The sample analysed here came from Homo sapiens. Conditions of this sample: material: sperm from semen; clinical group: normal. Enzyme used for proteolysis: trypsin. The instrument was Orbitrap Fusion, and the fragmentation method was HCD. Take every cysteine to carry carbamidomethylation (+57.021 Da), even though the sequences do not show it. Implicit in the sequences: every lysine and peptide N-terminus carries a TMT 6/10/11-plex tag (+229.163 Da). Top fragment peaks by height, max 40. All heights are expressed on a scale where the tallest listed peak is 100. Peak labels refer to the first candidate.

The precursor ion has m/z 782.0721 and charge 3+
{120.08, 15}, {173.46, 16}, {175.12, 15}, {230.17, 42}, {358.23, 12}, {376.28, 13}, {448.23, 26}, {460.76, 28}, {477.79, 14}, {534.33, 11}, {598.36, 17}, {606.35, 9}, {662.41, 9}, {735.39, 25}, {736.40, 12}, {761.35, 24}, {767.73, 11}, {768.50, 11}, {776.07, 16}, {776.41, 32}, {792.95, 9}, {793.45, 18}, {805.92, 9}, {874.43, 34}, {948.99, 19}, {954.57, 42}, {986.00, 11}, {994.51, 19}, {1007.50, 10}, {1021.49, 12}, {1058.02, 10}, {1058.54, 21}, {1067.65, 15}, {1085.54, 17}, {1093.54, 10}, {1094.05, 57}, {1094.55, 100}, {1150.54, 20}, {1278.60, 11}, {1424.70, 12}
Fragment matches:
ion	m/z
y1	175.12
y3	448.23
y5 2+	460.76
y14 2+	1007.50
b3	606.35
b4	735.39
b10	1424.70
b12 2+	948.99
b14 2+	1085.54
parent-H2O 3+	776.07
F immonium	120.08
whole tag	230.17
parent-H2O 3+ isotope	776.41
First choice: TFQEWTSSLDKDCIR (highly likely, 90%)
PTMs: only the fixed ones
Chemical formula: C97[13C]8H164N24[15N]2O32S
Precursor error: +0.4 ppm
Bond coverage: 6 of 14
Order taken from the database: F2-Q3, W5-D10, K11-D12, C13-I14